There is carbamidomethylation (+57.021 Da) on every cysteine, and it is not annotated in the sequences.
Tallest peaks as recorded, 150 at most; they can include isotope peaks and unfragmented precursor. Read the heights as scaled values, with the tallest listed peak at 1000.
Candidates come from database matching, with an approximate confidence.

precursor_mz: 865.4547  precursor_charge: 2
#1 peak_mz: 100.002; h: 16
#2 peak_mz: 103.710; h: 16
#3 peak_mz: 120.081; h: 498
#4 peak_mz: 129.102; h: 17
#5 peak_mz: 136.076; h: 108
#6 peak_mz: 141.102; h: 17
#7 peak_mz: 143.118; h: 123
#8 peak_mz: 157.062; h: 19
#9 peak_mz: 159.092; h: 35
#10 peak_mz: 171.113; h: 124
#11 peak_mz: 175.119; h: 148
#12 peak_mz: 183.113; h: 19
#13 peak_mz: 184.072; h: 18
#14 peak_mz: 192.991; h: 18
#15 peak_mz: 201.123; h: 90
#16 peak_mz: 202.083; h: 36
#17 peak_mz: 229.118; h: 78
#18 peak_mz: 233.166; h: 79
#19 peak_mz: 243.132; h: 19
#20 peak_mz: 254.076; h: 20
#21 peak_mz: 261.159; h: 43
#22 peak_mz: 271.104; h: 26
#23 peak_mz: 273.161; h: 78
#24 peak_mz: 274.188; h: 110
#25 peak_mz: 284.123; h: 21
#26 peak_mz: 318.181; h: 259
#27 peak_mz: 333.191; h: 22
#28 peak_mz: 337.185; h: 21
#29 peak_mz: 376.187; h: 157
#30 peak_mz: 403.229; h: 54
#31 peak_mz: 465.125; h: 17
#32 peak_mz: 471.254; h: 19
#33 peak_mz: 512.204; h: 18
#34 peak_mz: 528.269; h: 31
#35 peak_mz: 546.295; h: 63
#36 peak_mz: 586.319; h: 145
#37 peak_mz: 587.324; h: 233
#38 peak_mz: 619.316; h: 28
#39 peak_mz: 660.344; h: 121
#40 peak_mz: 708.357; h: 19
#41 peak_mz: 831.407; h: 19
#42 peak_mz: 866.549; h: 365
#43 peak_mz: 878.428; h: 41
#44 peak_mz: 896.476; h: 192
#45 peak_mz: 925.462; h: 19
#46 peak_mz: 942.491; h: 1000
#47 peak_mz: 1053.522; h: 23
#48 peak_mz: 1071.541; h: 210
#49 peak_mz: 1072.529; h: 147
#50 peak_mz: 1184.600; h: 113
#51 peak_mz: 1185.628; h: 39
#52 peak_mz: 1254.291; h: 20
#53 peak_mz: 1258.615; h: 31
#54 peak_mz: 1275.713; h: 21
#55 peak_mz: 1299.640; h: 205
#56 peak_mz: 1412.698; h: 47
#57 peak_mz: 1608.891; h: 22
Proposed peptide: AVFLDLEPT[+27.9949]VVDEVR
Match probability: 85%
PTMs: formylation on T9 | Monoisotopic mass: 1728.8934 Da | Precursor error: +0.8 ppm | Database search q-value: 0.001 | Order not shown by the fragments: A1-V2, P8-D12
Fragment annotation: y8 942.491, immonium F 120.081, b3 318.181, y9 1071.541, y11 1299.640, internal FLD 376.187, y1 175.119, b2 171.113, a2 143.118, y10 1184.600, y2 274.188, internal LD-CO 201.123, internal FL-CO 233.166, internal LD 229.118, b5 546.295, y3 403.229, internal FL 261.159, y9-H2O 1053.522, y8-NH3 925.462, internal LE 243.132

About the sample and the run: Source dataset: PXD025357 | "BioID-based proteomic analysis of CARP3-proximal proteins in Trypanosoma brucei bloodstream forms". The sample analysed here came from Trypanosoma brucei. BioID streptavidin enrichment; short SDS-PAGE single band, reduction, alkylation, in-gel trypsin digest; nanoLC C18 108 min gradient on Q Exactive, positive mode, top-12 data-dependent HCD. The sample: material: cells; time: bloodstream form. The sample was digested using trypsin. Instrument = Q Exactive. Fragment m/z values are singly charged equivalents where a charge could be assigned, and as recorded otherwise.